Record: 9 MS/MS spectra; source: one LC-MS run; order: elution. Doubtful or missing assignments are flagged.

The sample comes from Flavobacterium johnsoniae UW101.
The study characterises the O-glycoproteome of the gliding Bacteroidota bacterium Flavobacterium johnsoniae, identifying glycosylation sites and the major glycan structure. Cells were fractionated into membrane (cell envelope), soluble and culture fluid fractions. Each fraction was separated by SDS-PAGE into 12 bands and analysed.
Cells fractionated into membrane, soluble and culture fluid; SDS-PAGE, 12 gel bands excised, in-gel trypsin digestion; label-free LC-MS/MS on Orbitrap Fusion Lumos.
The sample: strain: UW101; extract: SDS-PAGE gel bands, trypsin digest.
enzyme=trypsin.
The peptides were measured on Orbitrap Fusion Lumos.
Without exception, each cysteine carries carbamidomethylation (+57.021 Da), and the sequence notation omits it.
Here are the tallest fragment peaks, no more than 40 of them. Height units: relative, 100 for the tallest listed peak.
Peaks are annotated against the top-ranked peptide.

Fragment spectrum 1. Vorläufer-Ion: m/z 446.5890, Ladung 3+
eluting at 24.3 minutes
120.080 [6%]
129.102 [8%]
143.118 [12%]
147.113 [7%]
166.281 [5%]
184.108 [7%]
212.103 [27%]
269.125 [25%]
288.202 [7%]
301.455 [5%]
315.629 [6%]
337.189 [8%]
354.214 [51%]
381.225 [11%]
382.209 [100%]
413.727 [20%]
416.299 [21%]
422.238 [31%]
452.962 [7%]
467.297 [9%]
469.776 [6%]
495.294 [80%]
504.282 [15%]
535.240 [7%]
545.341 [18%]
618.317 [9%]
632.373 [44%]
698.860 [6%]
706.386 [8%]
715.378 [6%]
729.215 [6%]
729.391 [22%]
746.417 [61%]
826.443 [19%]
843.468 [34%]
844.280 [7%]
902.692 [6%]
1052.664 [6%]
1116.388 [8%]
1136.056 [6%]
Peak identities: 129.10 = y1-H2O; 147.11 = y1; 184.11 = a2; 212.10 = b2; 269.13 = b3; 354.21 = a4; 382.21 = b4; 413.73 = y7-NH3^2; 416.30 = y3; 422.24 = y7^2; 467.30 = a5; 469.78 = y8-H2O^2; 495.29 = b5; 545.34 = y4; 632.37 = y5; 706.39 = b7; 729.39 = y6-NH3; 746.42 = y6; 826.44 = y7-NH3; 843.47 = y7
ID: QT[Dehydrated]GILPNSELRK
Estimated confidence: toss-up

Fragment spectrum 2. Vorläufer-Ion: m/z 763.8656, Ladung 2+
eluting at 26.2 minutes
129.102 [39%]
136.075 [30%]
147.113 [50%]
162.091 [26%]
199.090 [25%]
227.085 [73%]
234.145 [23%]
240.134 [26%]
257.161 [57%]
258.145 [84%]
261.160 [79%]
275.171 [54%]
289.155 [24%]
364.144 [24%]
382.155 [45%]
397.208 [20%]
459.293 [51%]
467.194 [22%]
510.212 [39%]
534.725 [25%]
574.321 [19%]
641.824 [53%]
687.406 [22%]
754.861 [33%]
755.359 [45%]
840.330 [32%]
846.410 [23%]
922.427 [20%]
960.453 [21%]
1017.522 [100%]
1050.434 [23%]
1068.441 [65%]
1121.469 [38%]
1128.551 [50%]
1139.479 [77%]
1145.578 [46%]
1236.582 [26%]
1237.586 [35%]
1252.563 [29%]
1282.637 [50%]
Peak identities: 129.10 = y1-H2O; 147.11 = y1; 227.09 = b2-H2O; 257.16 = y2-H2O; 258.15 = y2-NH3; 275.17 = y2; 364.14 = b3-H2O; 382.16 = b3; 459.29 = y4; 510.21 = b4; 534.73 = b9^2; 574.32 = y5; 641.82 = y11^2; 687.41 = y6; 754.86 = prec-H2O^2; 755.36 = prec-NH3^2; 840.33 = b7; 1017.52 = y9; 1050.43 = b9-H2O; 1068.44 = b9; 1121.47 = b10-H2O; 1128.55 = y10-NH3; 1139.48 = b10; 1145.58 = y10; 1252.56 = b11; 1282.64 = y11
ID: [Acetyl]-MAHQSQDLDAIQK
Estimated confidence: likely

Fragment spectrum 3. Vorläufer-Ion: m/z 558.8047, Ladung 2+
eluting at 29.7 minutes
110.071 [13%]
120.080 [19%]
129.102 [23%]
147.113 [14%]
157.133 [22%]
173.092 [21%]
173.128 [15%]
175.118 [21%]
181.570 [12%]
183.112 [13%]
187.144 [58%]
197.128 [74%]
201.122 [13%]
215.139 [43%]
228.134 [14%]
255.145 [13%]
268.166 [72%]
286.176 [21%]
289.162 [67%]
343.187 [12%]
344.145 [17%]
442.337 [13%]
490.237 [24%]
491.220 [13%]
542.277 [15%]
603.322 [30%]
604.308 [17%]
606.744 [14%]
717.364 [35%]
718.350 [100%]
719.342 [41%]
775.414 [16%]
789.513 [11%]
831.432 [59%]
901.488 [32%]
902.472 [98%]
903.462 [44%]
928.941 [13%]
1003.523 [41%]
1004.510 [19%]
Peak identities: 173.09 = int. TA; 173.13 = int. LS-CO; 175.12 = y1; 183.11 = int. LS-H2O; 187.14 = a2; 197.13 = b2-H2O; 201.12 = int. LS; 215.14 = b2; 228.13 = int. LN; 268.17 = b3-H2O; 286.18 = b3; 289.16 = y2; 491.22 = y4; 604.31 = y5; 718.35 = y6; 831.43 = y7; 902.47 = y8; 1003.52 = y9
ID: ITALNLSN[Deamidated]NR
Estimated confidence: likely
Next best: ITALN[Deamidated]LSNNR (long shot)

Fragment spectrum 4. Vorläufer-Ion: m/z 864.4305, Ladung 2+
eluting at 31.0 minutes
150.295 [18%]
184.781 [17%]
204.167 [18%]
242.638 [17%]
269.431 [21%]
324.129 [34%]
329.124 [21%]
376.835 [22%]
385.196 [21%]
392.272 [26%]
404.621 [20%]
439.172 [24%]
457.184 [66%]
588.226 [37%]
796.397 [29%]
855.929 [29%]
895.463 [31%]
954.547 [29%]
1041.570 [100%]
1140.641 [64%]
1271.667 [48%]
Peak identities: 329.12 = b2; 439.17 = b3-H2O; 457.18 = b3; 588.23 = b4; 855.93 = prec-NH3^2; 954.55 = y10; 1041.57 = y11; 1140.64 = y12; 1271.67 = y13
ID: [Formyl]-NWQMVSGGSVHTVAVK
Estimated confidence: toss-up

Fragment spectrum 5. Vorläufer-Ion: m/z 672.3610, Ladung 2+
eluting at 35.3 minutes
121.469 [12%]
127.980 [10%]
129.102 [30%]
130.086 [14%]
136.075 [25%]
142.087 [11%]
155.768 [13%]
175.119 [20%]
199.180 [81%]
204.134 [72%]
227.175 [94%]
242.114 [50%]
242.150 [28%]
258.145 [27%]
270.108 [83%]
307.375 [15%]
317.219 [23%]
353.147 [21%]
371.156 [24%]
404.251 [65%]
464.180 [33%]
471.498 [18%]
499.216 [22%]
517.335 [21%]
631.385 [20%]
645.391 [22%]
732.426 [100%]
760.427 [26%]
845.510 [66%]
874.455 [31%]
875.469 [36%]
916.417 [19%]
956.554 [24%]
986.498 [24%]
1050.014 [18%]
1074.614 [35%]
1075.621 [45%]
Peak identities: 129.10 = y1-H2O; 130.09 = y1-NH3; 204.13 = y2; 242.11 = a2; 242.15 = int. QL; 258.15 = int. SIG; 270.11 = b2; 317.22 = y3; 353.15 = b3-H2O; 371.16 = b3; 404.25 = y4; 499.22 = b4; 517.34 = y5; 732.43 = y7; 845.51 = y8; 1074.61 = y10; 1075.62 = y10 isotope
ID: [Delta:H(2)C(2)]-ENTQLTNLSIGK
Estimated confidence: very likely
PTMs: an acetaldehyde adduct on the N-terminus | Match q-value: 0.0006

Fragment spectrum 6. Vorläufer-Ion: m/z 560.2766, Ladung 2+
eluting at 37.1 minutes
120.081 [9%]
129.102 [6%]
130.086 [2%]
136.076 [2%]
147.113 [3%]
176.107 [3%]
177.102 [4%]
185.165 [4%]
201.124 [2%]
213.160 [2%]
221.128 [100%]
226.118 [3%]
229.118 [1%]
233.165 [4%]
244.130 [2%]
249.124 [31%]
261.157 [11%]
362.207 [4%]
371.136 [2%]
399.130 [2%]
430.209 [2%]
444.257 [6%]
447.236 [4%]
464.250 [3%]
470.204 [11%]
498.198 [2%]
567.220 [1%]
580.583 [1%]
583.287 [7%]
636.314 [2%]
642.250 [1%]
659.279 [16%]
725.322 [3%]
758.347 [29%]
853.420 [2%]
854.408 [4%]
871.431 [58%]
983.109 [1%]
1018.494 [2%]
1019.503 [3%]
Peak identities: 120.08 = immonium F; 129.10 = y1-H2O; 130.09 = y1-NH3; 147.11 = y1; 185.17 = int. LV-CO; 213.16 = int. LV; 221.13 = a2; 244.13 = y2-NH3; 249.12 = b2; 261.16 = y2; 362.21 = b3; 399.13 = int. N[Ammonia-loss]DW; 430.21 = y3-NH3; 447.24 = y3; 498.20 = int. VN[Ammonia-loss]DW; 642.25 = y5-NH3; 659.28 = y5; 758.35 = y6; 853.42 = y7-H2O; 854.41 = y7-NH3; 871.43 = y7; 1018.49 = y8
ID: TFLVN[Ammonia-loss]DWNK
Estimated confidence: toss-up
Next best: TFLVNDWN[Ammonia-loss]K (long shot)

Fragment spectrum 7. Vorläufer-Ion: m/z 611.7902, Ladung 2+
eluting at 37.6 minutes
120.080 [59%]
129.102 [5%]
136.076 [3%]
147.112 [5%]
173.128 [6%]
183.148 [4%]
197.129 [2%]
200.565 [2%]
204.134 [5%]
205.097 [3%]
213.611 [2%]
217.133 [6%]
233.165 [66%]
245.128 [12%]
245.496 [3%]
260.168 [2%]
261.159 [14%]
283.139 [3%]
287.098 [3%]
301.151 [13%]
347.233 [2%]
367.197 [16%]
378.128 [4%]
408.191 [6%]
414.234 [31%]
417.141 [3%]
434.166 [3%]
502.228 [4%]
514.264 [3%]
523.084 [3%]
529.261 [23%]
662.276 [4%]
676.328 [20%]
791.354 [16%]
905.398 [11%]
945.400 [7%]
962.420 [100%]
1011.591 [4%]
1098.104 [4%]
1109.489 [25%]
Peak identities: 120.08 = immonium F; 129.10 = y1-H2O; 147.11 = y1; 204.13 = y2; 205.10 = int. FG; 233.17 = a2; 261.16 = b2; 283.14 = y3-H2O; 287.10 = int. GND; 301.15 = y3; 378.13 = int. DFD; 414.23 = y4; 434.17 = int. FGND; 529.26 = y5; 676.33 = y6; 791.35 = y7; 905.40 = y8; 945.40 = y9-NH3; 962.42 = y9; 1109.49 = y10
ID: LFGNDFDLD[Dehydrated]GK
Estimated confidence: very likely
PTMs: dehydration on D9 | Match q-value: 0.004

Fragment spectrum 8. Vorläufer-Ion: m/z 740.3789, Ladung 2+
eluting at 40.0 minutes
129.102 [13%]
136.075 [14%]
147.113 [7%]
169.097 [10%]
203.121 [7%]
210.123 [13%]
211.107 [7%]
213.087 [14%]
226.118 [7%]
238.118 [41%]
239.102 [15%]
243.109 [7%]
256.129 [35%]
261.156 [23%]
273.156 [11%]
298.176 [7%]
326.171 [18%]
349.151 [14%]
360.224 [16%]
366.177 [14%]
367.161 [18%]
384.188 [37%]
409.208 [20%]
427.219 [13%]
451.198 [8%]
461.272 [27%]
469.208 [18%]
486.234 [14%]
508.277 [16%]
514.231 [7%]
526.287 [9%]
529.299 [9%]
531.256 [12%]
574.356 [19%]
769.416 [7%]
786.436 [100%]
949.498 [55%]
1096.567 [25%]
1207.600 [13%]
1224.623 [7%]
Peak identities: 129.10 = y1-H2O; 136.08 = immonium Y; 147.11 = y1; 213.09 = int. PD; 238.12 = b2-H2O; 239.10 = b2-NH3; 243.11 = int. NQ; 256.13 = b2; 261.16 = y2; 326.17 = int. PDI; 360.22 = y3; 366.18 = b3-H2O; 367.16 = b3-NH3; 384.19 = b3; 427.22 = int. PDIT; 461.27 = y4; 514.23 = b4-NH3; 526.29 = int. PDITV; 531.26 = b4; 574.36 = y5; 769.42 = y7-NH3; 786.44 = y7; 949.50 = y8; 1096.57 = y9; 1207.60 = y10-NH3; 1224.62 = y10
ID: [Acetyl]-VNQFYPDITVNK
Estimated confidence: long shot

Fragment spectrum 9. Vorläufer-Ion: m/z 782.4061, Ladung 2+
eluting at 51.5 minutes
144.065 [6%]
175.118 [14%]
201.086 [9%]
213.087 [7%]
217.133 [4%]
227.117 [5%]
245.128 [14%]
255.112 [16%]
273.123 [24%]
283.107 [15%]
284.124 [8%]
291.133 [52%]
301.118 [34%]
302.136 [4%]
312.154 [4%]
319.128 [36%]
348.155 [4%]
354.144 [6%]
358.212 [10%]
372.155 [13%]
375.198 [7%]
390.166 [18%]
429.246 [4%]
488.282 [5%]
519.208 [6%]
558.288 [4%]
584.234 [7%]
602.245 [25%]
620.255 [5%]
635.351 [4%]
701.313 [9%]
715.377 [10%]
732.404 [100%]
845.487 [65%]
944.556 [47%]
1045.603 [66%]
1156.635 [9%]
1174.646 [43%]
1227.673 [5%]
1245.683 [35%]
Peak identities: 144.07 = a1; 175.12 = y1; 201.09 = int. AE; 217.13 = int. PF-CO; 245.13 = int. PF; 284.12 = int. AET-H2O; 291.13 = a2; 301.12 = b2-H2O; 302.14 = int. AET; 319.13 = b2; 348.16 = int. FAE; 358.21 = int. IPF; 372.16 = b3-H2O; 375.20 = y3; 390.17 = b3; 429.25 = int. PFIA; 488.28 = y4; 519.21 = b4; 558.29 = int. PFIAE; 602.25 = b5-H2O; 620.26 = b5; 635.35 = y5; 701.31 = b6-H2O; 715.38 = y6-NH3; 732.40 = y6; 845.49 = y7; 944.56 = y8; 1045.60 = y9; 1156.64 = y10-H2O; 1174.65 = y10; 1227.67 = y11-H2O; 1245.68 = y11
ID: [Acetyl]-EFAETVIPFIAER
Estimated confidence: likely